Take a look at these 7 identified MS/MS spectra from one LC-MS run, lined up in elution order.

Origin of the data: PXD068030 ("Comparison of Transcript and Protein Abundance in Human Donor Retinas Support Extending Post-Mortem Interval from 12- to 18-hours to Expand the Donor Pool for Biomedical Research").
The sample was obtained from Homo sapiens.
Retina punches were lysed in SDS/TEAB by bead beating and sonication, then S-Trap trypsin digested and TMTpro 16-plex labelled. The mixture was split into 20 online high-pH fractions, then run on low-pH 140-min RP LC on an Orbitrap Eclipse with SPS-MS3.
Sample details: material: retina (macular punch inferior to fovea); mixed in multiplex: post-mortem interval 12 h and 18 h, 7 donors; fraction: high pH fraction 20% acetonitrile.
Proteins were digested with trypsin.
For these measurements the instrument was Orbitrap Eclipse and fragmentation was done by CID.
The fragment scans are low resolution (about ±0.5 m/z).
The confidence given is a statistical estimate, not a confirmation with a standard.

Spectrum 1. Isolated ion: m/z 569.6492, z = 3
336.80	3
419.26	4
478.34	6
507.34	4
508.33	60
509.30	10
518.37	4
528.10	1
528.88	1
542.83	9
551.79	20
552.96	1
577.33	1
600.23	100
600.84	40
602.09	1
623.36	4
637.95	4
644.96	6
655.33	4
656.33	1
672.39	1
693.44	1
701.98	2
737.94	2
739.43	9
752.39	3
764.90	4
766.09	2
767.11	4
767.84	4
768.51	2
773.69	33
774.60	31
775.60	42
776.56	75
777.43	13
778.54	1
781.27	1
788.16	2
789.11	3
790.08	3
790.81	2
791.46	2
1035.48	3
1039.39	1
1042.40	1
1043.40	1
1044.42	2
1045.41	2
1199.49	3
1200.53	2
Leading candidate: [TMTpro]-NPRPGEEN[Deamidated]GK[TMTpro]
Match confidence: almost certain, 98%
Modified residues: a TMTpro tag on the N-terminus, deamidation on N8 and a TMTpro tag on K10
Precursor mass error: +0.8 ppm
Order taken from the database: P2-R3, P4-E6, G9-K10
Explained peaks:
b8^2 600.23
y2 508.33
y2 M+1 509.30
b7^2 542.83
b6^2 478.34
y9^2 644.96
b1 419.26
y7^2 518.37
y3 623.36
b3-NH3 655.33
b8 1199.49
b3^2 336.80
y7 1035.48
b8 M+1 1200.53
b3-NH3 M+1 656.33

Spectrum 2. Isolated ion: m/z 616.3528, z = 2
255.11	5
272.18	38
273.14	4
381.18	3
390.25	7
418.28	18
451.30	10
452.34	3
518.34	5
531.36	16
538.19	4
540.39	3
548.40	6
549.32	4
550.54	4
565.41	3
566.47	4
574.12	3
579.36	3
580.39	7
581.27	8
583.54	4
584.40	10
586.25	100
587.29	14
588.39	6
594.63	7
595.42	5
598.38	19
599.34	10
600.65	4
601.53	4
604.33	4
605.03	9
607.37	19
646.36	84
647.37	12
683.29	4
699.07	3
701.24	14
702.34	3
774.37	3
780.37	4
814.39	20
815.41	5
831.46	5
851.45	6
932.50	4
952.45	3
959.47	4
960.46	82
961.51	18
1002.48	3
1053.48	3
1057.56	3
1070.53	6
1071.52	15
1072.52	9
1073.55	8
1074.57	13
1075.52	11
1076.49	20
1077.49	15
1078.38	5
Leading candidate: [TMTpro]-ILN[Deamidated]GAGEPR
Match confidence: almost certain, 99%
Modified residues: a TMTpro tag on the N-terminus and deamidation on N3
Precursor mass error: +1.4 ppm
Order taken from the database: G4-A5
Explained peaks:
y6 586.25
b3 646.36
b7 960.46
y2 272.18
y8 814.39
precursor-H2O^2 607.37
b7 M+1 961.51
b1 418.28
b2 531.36
y6 M+1 587.29
y7 701.24
b3 M+1 647.37
a1 390.25
y2-NH3 255.11
y8 M+1 815.41
b6 831.46
y7-H2O 683.29
a7 932.50
y7 M+1 702.34
b8 1057.56
b5 774.37

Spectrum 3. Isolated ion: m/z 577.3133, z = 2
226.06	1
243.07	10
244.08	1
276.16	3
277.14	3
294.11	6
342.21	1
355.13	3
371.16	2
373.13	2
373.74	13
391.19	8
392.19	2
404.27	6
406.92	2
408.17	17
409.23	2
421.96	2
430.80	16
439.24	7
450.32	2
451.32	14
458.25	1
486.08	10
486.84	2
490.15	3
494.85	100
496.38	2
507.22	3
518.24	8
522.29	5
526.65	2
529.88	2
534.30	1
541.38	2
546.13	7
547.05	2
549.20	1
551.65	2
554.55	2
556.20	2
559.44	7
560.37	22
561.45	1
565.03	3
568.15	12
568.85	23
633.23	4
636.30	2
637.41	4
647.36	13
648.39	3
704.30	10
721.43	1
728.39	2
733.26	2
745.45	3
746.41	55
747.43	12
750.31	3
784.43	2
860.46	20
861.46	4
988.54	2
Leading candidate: [TMTpro]-VNEVNQF
Match confidence: almost certain, 99%
Modified residues: a TMTpro tag on the N-terminus
Precursor mass error: +1.8 ppm
Order taken from the database: none
Explained peaks:
b4 746.41
b5 860.46
y3 408.17
b3 647.36
precursor-H2O^2 568.15
b4 M+1 747.43
y3-NH3 391.19
b2 518.24
b1 404.27
y2 294.11
b5 M+1 861.46
y2-H2O 276.16
y4 507.22
b3 M+1 648.39
y6 750.31
y3 M+1 409.23
y5 636.30
b6 988.54
y3-NH3 M+1 392.19

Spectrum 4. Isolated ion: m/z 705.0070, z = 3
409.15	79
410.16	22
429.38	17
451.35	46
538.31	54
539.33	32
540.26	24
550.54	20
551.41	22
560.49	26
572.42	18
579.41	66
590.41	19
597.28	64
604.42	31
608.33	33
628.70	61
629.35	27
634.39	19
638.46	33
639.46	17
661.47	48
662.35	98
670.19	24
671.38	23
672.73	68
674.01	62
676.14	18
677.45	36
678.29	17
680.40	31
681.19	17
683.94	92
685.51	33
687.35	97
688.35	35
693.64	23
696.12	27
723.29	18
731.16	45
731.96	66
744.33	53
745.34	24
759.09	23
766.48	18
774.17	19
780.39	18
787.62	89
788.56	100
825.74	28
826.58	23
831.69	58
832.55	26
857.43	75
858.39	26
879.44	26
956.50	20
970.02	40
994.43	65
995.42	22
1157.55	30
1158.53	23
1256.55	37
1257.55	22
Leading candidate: [TMTpro]-SSEN[Deamidated]GVDYVIM[Oxidation]GMPHR
Match confidence: almost certain, 98%
Modified residues: a TMTpro tag on the N-terminus, deamidation on N4 and oxidation on M11
Precursor mass error: +2.4 ppm
Order taken from the database: S1-E3, P14-H15
Explained peaks:
b12^2 787.62
y3 409.15
y7 857.43
b8^2 579.41
b7 994.43
y5 597.28
b9^2 628.70
y6 744.33
a2 451.35
b15^2 970.02
b9 1256.55
b3 608.33
b10^2 685.51
b8 1157.55
y12^2 696.12
b6 879.44
y9^2 560.49
y7 M+1 858.39
y4 540.26
y6 M+1 745.34
b11^2 759.09
b8 M+1 1158.53
b7 M+1 995.42
y3 M+1 410.16
b9 M+1 1257.55
y8 956.50
b4 723.29
b5 780.39
y7^2 429.38

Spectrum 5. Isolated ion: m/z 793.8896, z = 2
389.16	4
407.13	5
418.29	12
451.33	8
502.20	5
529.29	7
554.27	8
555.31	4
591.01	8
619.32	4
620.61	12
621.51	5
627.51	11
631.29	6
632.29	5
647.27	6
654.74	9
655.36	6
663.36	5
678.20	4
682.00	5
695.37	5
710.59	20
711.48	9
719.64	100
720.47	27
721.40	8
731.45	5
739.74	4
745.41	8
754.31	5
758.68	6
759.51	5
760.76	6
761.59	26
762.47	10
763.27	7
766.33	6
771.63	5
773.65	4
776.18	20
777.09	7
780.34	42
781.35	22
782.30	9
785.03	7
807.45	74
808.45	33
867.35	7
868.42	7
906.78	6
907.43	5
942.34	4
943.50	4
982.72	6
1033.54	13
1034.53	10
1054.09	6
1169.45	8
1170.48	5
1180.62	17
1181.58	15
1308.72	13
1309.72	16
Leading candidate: [TMTpro]-LSNTSPEFQEM
Match confidence: almost certain, 99%
Modified residues: a TMTpro tag on the N-terminus
Precursor mass error: +1.8 ppm
Order taken from the database: S2-N3, P6-E7, E10-M11
Explained peaks:
b5 807.45
y6 780.34
b5 M+1 808.45
b4 720.47
y6 M+1 781.35
b8 1180.62
b8 M+1 1181.58
b7 1033.54
b9 1308.72
b1 418.29
b7 M+1 1034.53
b4 M+1 721.40
y10 1169.45
y4 554.27
y7 867.35
precursor-H2O^2 785.03
y3 407.13
y10 M+1 1170.48
b3 619.32
y3-H2O 389.16

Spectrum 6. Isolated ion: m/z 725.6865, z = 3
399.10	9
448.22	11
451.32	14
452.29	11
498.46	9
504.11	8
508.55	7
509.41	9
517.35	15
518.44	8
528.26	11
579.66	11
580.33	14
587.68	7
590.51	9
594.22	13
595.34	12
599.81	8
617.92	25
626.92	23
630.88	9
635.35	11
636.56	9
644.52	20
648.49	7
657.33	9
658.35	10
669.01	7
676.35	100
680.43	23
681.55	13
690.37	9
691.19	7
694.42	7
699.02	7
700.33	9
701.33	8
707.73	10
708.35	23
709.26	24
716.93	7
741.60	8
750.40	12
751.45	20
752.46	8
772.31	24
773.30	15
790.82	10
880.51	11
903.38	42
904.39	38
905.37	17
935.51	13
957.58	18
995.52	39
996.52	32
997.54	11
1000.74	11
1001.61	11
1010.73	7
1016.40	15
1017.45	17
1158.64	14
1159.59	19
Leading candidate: [TMTpro]-LVYAEDYIMDEEHSR at M+1
Match confidence: almost certain, 99%
Modified residues: a TMTpro tag on the N-terminus
Order taken from the database: L1-V2, H13-S14
Explained peaks:
y7 903.38
b6 995.52
y6 772.31
b3 680.43
b4 751.45
y6 M+1 773.30
b2 517.35
y8 1016.40
b7 1158.64
b3 M+1 681.55
b10-H2O^2 750.40
b5 880.51
b14^2 1000.74
y4 528.26
y5 657.33
y9^2 590.51
y3 399.10
b4 M+1 752.46
y8^2 508.55

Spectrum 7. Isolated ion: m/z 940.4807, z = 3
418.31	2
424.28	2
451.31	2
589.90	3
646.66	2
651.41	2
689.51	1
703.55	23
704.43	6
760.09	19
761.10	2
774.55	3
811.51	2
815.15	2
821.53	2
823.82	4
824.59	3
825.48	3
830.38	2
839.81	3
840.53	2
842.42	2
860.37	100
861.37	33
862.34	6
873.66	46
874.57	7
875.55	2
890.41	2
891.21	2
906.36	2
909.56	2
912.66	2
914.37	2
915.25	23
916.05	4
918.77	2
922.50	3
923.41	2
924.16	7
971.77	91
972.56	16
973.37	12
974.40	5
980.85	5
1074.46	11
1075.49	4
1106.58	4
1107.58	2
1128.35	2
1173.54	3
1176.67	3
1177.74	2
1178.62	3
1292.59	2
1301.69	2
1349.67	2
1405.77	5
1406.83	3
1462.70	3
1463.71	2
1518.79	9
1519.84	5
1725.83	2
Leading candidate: [TMTpro]-TTASGVEDLNIIQVTIPDDDNER
Match confidence: highly likely, 90%
Modified residues: a TMTpro tag on the N-terminus
Precursor mass error: +1.6 ppm
Order taken from the database: T1-L9, P17-D20, N21-R23
Explained peaks:
y7 860.37
b16-H2O^2 971.77
b14^2 873.66
y7 M+1 861.37
b11^2 703.55
b15-H2O^2 915.25
b12^2 760.09
y8 973.37
y9 1074.46
b12 1518.79
b15^2 924.16
b11 1405.77
y8 M+1 974.40
b12 M+1 1519.84
y9 M+1 1075.49
b9 1178.62
b11 M+1 1406.83
y10 1173.54
a7 922.50
b10 1292.59
y11 1301.69
y3 418.31